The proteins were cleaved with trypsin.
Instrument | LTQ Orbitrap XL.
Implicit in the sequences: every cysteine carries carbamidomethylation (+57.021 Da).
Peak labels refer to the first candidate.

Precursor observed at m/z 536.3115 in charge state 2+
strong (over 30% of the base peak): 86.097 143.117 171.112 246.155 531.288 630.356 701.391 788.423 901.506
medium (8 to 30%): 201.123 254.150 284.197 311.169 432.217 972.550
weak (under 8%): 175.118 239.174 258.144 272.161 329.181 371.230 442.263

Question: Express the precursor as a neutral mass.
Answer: It is 1070.608 Da, since (m/z − 1.00728) × 2 gives that value.

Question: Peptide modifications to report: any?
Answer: No, nothing to report.

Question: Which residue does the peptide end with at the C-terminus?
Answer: Arginine, R.

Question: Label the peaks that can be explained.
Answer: 175.118 -> y1 +R; 246.155 -> y2 +A; 432.217 -> y4 +AD; 531.288 -> y5 +V; 630.356 -> y6 +V; 701.391 -> y7 +A; 788.423 -> y8 +S; 901.506 -> y9 +L; 972.550 -> y10 +A; 171.112 -> b2 +VA; 284.197 -> b3 +L; 371.230 -> b4 +S; 442.263 -> b5 +A; 143.117 -> a2; 201.123 -> int. LS; 254.150 -> int. ALS-H2O; 258.144 -> int. SAV; 272.161 -> int. ALS; 86.097 -> imm(L/I)

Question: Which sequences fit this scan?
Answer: VALSAVVADAR
Confidence: very high
Lower-ranked matches: -

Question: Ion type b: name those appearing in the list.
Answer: b2, b3, b4 and b5.

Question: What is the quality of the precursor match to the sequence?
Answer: Taking 536.3115 as the calculated m/z, the error equals 0.0 ppm.